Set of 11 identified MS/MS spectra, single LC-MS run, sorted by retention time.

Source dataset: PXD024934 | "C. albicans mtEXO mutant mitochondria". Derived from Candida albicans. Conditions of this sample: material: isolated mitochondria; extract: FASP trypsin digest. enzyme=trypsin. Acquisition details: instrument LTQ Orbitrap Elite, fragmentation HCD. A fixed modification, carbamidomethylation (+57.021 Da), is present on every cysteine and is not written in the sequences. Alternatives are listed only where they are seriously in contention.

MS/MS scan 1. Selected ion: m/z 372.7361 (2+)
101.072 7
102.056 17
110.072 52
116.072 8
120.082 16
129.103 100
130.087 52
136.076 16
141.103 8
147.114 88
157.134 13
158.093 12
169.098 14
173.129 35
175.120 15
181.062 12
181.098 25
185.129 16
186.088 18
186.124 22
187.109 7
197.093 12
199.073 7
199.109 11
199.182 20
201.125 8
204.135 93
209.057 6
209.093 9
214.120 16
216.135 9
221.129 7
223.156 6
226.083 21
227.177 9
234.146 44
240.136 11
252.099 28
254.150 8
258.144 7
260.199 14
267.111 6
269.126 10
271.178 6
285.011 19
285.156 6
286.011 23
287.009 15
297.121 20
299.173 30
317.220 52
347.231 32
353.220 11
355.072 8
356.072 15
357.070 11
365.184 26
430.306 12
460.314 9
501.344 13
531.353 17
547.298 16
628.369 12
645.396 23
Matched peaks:
  129.10 y1-H2O
  130.09 y1-NH3
  147.11 y1
  186.12 a2
  197.09 b2-NH3
  214.12 b2
  216.14 y2-H2O
  234.15 y2
  285.16 b3
  299.17 internal NAI
  347.23 y3
  460.31 y4
  531.35 y5
  628.37 y6-NH3
  645.40 y6
Putative IDs:
#1 VNAILSK [almost certain]
Mods: none
Error: +4.7 ppm
Backbone bonds with an ion: 6 of 6
Precursor neutral mass: 743.458 Da

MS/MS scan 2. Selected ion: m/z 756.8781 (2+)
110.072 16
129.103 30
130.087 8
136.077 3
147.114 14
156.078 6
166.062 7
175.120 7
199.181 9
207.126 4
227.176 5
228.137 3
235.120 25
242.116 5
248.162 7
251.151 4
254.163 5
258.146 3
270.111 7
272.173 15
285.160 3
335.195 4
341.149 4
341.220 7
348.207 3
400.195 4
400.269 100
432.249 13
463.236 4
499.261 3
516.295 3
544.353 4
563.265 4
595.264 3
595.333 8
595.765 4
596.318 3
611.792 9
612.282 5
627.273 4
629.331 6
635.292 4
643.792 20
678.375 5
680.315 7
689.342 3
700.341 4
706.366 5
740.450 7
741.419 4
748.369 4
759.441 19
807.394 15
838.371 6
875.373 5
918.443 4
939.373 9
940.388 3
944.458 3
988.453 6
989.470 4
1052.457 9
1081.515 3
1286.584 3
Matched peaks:
  110.07 imm(H)
  129.10 y1-H2O
  130.09 y1-NH3
  136.08 imm(Y)
  147.11 y1
  199.18 a2
  227.18 b2
  248.16 y2
  335.20 y3
  341.22 b3
  432.25 y4
  643.79 y11++
  678.38 a6
  689.34 b6-NH3
  700.34 y12++
  706.37 b6
  748.37 precursor-NH3++
  807.39 y7
  918.44 b8
  944.46 y8
  1081.52 b9
  1286.58 y11
Putative IDs:
#1 ILNNNHPDYPSTK [almost certain]
Mods: none
Error: +3.2 ppm
Backbone bonds with an ion: 10 of 12
Precursor neutral mass: 1511.742 Da

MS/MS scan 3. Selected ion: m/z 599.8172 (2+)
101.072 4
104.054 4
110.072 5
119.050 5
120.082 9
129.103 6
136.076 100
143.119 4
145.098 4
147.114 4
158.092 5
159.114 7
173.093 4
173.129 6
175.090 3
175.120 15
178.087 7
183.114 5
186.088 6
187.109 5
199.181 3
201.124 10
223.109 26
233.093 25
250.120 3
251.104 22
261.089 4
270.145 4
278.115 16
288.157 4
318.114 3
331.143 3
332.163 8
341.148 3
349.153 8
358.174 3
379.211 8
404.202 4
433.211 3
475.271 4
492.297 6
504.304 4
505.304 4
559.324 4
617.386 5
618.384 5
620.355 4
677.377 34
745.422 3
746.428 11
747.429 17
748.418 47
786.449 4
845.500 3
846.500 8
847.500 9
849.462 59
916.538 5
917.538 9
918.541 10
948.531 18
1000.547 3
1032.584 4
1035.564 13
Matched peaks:
  101.07 imm(Q)
  120.08 imm(F)
  136.08 imm(Y)
  145.10 internal TA-CO
  158.09 y1-NH3
  159.11 internal SV-CO
  173.09 internal TA
  173.13 internal VT-CO
  175.12 y1
  183.11 internal VT-H2O
  186.09 internal GQ
  187.11 internal SV
  201.12 internal VT
  223.11 a2
  233.09 b2-H2O
  251.10 b2
  270.15 internal SVT-H2O
  288.16 internal SVT
  332.16 b3-H2O
  358.17 internal TAGQ
  379.21 y3
  433.21 b4-H2O
  475.27 y4-NH3
  492.30 y4
  620.36 y5
  677.38 y6
  748.42 y7
  849.46 y8
  948.53 y9
  1035.56 y10
Putative IDs:
#1 YSVTAGQLGFR [almost certain]
Mods: none
Error: +4.7 ppm
Backbone bonds with an ion: 9 of 10
Precursor neutral mass: 1197.620 Da

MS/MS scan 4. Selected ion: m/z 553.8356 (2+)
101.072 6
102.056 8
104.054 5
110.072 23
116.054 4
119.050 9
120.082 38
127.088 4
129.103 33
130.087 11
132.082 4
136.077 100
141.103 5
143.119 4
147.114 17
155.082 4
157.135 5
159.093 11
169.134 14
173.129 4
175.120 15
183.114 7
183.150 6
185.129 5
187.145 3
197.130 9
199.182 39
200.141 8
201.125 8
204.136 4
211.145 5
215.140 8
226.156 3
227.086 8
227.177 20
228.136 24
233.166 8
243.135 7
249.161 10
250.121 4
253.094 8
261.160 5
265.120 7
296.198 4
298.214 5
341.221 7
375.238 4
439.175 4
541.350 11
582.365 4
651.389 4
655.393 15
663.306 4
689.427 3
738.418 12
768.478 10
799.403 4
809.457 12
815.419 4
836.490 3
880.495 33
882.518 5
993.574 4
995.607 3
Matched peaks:
  136.08 imm(Y)
  175.12 y1
  199.18 a2
  227.18 b2
  298.21 b3
  375.24 y3
  651.39 y5
  738.42 y6
  809.46 y7
  880.50 y8
  993.57 y9
Putative IDs:
#1 LLAASYLISR [almost certain]
Mods: none
Error: +6.4 ppm
Backbone bonds with an ion: 7 of 9
Precursor neutral mass: 1105.657 Da

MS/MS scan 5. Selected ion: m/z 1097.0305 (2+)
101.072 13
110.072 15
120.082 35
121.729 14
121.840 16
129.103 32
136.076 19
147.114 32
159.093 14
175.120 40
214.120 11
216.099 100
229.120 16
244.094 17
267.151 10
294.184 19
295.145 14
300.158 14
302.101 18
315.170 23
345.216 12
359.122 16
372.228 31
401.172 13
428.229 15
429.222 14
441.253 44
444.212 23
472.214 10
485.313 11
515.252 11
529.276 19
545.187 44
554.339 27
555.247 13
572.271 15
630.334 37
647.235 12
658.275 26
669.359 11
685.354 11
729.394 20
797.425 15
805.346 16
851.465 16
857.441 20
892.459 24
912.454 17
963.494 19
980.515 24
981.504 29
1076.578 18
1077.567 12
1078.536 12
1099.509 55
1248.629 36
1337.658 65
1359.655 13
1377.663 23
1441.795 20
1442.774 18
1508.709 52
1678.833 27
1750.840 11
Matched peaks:
  110.07 imm(H)
  129.10 y1-H2O
  136.08 imm(Y)
  147.11 y1
  216.10 b2
  300.16 internal VEA
  302.10 internal EGD
  315.17 b3
  428.23 y4
  444.21 b4
  515.25 b5
  529.28 y5
  555.25 b6-NH3
  572.27 b6
  685.35 b7
  729.39 y7
  892.46 y8
  963.49 y9
  1076.58 y10
  1248.63 y12
  1359.66 y13-H2O
  1377.66 y13
  1508.71 y14
  1678.83 y16
Putative IDs:
#1 TNVEAGIMEGDLAYVTTGSHK [almost certain]
Mods: none
Error: +2.1 ppm
Backbone bonds with an ion: 15 of 20
Precursor neutral mass: 2192.046 Da

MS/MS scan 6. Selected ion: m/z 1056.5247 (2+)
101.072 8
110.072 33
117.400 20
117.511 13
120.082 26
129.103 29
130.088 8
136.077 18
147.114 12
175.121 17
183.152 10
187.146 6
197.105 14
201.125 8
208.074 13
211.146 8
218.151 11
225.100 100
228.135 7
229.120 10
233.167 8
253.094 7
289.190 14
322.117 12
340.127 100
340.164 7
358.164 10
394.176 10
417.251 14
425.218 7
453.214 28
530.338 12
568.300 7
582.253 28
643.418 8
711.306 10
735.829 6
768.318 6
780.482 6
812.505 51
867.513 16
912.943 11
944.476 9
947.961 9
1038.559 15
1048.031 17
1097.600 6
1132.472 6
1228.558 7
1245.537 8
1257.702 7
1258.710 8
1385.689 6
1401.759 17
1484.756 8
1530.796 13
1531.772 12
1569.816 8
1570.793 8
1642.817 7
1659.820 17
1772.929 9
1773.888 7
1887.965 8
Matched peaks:
  101.07 imm(Q)
  110.07 imm(H)
  129.10 y1-H2O
  130.09 y1-NH3
  136.08 imm(Y)
  147.11 y1
  197.11 a2
  201.13 y2-NH3
  218.15 y2
  225.10 b2
  229.12 internal DI
  253.09 internal HD
  289.19 y3
  322.12 b3-H2O
  340.13 b3
  358.16 internal DIE
  417.25 y4
  425.22 a4
  453.21 b4
  530.34 y5
  582.25 b5
  643.42 y6
  711.31 b6
  768.32 b7
  780.48 y7
  867.51 y8
  944.48 y17++
  947.96 b17++
  1048.03 precursor-NH3++
  1132.47 b10
  1245.54 b11
  1257.70 y11
  1258.71 y11 M+1
  1401.76 y13
  1530.80 y14
  1642.82 y15-NH3
  1659.82 y15
  1772.93 y16
  1887.97 y17
Putative IDs:
#1 SHDIEEGSNYLSHLLQAAK [almost certain]
Mods: none
Error: +3.1 ppm
Backbone bonds with an ion: 16 of 18
Precursor neutral mass: 2111.035 Da

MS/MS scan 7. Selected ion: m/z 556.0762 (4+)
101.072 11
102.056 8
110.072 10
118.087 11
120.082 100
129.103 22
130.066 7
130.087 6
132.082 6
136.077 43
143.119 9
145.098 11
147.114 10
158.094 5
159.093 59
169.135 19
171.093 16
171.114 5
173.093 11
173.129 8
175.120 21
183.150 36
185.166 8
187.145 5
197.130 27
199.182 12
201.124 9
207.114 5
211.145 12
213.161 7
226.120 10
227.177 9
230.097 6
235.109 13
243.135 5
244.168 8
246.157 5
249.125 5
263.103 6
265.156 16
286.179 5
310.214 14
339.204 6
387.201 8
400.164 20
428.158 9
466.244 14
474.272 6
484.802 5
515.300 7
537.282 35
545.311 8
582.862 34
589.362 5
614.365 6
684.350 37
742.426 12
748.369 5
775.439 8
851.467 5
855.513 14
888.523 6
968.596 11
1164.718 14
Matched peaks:
  101.07 imm(Q)
  136.08 imm(Y)
  145.10 a2
  158.09 y1-NH3
  173.09 b2
  175.12 y1
  286.18 b3
  310.21 internal VPI
  387.20 y3
  484.80 y8++
  515.30 y4
  582.86 y10++
  614.37 y5
  742.43 y6
  748.37 b7
  855.51 y7
  968.60 y8
  1164.72 y10
Putative IDs:
#1 TAIYNQGVPIPVIIQVKPDR [almost certain]
Mods: none
Error: +5.7 ppm
Backbone bonds with an ion: 11 of 19
Precursor neutral mass: 2220.276 Da

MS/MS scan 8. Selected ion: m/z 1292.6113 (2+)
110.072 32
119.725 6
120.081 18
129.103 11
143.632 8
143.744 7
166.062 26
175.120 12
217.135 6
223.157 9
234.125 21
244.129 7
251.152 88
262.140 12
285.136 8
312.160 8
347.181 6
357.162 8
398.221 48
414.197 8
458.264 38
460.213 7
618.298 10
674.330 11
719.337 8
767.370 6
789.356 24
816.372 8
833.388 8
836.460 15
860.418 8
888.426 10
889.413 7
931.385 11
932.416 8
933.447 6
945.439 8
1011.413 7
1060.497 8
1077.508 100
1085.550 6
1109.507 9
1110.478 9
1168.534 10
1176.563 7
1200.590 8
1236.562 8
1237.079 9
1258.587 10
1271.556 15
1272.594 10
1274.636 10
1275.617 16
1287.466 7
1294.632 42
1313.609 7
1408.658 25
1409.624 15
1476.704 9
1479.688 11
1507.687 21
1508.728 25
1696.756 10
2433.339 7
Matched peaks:
  110.07 imm(H)
  120.08 imm(F)
  129.10 y1-H2O
  223.16 a2
  244.13 y2-H2O
  251.15 b2
  262.14 y2
  285.14 internal HF
  357.16 internal CPV
  398.22 b3
  458.26 y4
  618.30 y5
  674.33 b5
  789.36 b6
  833.39 y7
  888.43 b7
  889.41 y15-H2O++
  945.44 b8
  1060.50 y9-NH3
  1077.51 y9
  1176.56 y10
  1271.56 b10
  1313.61 y11
  1408.66 b11
  1476.70 y12
  1507.69 b12
  1696.76 y14
Putative IDs:
#1 IHFFEDVGYYHVPFTNCPVDK [almost certain]
Mods: only the fixed ones
Error: +7.3 ppm
Backbone bonds with an ion: 14 of 20
Precursor neutral mass: 2583.208 Da

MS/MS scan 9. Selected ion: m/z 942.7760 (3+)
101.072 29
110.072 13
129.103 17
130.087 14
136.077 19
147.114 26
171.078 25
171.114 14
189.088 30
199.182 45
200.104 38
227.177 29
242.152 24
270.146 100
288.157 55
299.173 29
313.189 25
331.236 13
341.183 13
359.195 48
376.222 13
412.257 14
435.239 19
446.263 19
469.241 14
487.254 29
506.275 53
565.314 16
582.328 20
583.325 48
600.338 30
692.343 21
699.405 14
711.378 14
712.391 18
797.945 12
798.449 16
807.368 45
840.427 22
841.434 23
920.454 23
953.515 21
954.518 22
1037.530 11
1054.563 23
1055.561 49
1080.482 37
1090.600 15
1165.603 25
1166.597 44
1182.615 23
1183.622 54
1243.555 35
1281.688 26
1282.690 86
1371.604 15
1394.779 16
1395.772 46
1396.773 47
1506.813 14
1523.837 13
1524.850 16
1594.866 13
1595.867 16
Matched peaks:
  101.07 imm(Q)
  136.08 imm(Y)
  199.18 a2
  227.18 b2
  435.24 y3
  506.28 y4
  692.34 y6
  807.37 y7
  920.45 y8
  1080.48 y9
  1243.56 y10
  1371.60 y11
Putative IDs:
#1 LLENGDKWEQELQYCIDADAPYR [highly likely]
Mods: only the fixed ones
Error: +3.4 ppm
Backbone bonds with an ion: 9 of 22
Precursor neutral mass: 2825.306 Da

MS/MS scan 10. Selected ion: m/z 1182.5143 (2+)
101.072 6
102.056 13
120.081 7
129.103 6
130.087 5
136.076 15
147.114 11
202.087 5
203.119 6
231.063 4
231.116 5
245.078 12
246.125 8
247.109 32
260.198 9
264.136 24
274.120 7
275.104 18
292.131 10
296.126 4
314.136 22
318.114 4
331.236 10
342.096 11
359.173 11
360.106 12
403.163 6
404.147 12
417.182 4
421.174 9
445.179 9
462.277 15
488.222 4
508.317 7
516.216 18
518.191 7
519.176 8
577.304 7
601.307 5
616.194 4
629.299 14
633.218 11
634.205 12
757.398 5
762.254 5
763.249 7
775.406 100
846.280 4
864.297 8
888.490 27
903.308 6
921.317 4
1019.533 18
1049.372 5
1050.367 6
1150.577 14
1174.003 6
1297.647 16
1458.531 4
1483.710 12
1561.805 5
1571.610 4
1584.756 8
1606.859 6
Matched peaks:
  101.07 a1
  102.06 imm(E)
  120.08 imm(F)
  129.10 y1-H2O
  130.09 y1-NH3
  136.08 imm(Y)
  147.11 y1
  231.06 internal DD
  245.08 internal ED
  260.20 y2
  264.14 a2
  274.12 b2-H2O
  275.10 b2-NH3
  292.13 b2
  296.13 internal PTD-H2O
  314.14 internal PTD
  318.11 internal DMA
  331.24 y3
  342.10 internal EDD-H2O
  360.11 internal EDD
  403.16 b3-H2O
  404.15 b3-NH3
  421.17 b3
  445.18 internal PTDM
  462.28 y4
  516.22 internal PTDMA
  518.19 b4-H2O
  519.18 b4-NH3
  577.30 y5
  629.30 internal PTDMAL
  633.22 b5-H2O
  634.21 b5-NH3
  757.40 y7-H2O
  763.25 b6-NH3
  775.41 y7
  864.30 b7-NH3
  888.49 y8
  921.32 b8-NH3
  1019.53 y9
  1049.37 b9-H2O
  1050.37 b9-NH3
  1150.58 y10
  1174.00 precursor-NH3++
  1297.65 y11
  1458.53 b12-H2O
  1483.71 y13
  1571.61 b13-H2O
  1584.76 y14
Putative IDs:
#1 QYEDDETGEFMMLPTDMALK [almost certain]
Mods: none
Error: +5.6 ppm
Backbone bonds with an ion: 14 of 19
Precursor neutral mass: 2363.014 Da

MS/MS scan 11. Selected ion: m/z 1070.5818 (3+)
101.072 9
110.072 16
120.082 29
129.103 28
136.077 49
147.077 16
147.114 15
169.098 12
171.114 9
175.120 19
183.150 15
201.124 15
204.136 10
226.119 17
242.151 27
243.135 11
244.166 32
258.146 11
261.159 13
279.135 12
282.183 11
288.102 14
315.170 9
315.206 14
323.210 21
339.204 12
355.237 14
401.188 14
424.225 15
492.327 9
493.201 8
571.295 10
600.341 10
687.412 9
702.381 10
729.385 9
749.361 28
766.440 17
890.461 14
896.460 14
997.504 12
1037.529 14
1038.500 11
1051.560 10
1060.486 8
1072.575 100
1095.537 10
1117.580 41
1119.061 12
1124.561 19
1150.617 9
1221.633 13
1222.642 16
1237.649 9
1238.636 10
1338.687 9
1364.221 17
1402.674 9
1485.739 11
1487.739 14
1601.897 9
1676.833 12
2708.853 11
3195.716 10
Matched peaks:
  120.08 imm(F)
  129.10 y1-H2O
  147.11 y1
  171.11 b2
  244.17 y2
  258.15 b3
  282.18 internal PLA
  315.17 internal SLN
  315.21 y3
  323.21 internal PPK
  702.38 y8
  766.44 b8
  890.46 y10
  1037.53 y11
  1117.58 y22++
  1124.56 y12
  1222.64 y24++
  1237.65 y13
  1338.69 y14
Putative IDs:
#1 LGSLNPLAPIPPKPDDVFTISFTSGTTGAAPK [highly likely]
Mods: none
Error: +6.7 ppm
Backbone bonds with an ion: 13 of 31
Precursor neutral mass: 3208.724 Da